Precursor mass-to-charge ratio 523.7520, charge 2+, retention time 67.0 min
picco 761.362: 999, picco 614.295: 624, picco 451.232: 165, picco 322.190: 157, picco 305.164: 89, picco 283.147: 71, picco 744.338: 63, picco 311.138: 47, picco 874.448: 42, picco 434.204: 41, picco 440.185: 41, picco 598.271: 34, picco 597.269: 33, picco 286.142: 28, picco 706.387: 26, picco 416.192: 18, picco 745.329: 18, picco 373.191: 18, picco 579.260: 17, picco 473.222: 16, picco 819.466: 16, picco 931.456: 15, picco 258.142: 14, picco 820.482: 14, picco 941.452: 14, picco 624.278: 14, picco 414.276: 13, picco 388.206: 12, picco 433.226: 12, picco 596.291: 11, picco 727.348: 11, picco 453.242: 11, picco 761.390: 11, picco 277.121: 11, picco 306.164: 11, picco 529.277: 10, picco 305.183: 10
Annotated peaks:
y2: 322.190
y3: 451.232
y4: 614.295
y5: 761.362
y6: 874.448
y7: 931.456
b3: 286.142
y2-NH3: 305.164
y3-H2O: 433.226
y3-NH3: 434.204
y4-H2O: 596.291
y4-NH3: 597.269
y5-NH3: 744.338
a3: 258.142
int. EF: 277.121
int. FY-CO: 283.147
int. FY: 311.138
int. FYE: 440.185
Ranking:
* DGIFYEFR [very high]
Chemical formula: C50H67N11O14
Monoisotopic mass: 1045.4869 Da
Mass error: +2.4 ppm
Matched intensity: 89%
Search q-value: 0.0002
Species: Homo sapiens
Precursor neutral mass: 1045.489 Da
Specificity: one end was not made by the enzyme

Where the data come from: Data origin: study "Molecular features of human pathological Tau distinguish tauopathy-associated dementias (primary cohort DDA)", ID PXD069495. Taxon: Homo sapiens. The sample: material: cerebral cortex; clinical group: Alzheimer disease; extract: sarkosyl-insoluble fraction. enzyme=trypsin. Mass spectrometer used: timsTOF Pro.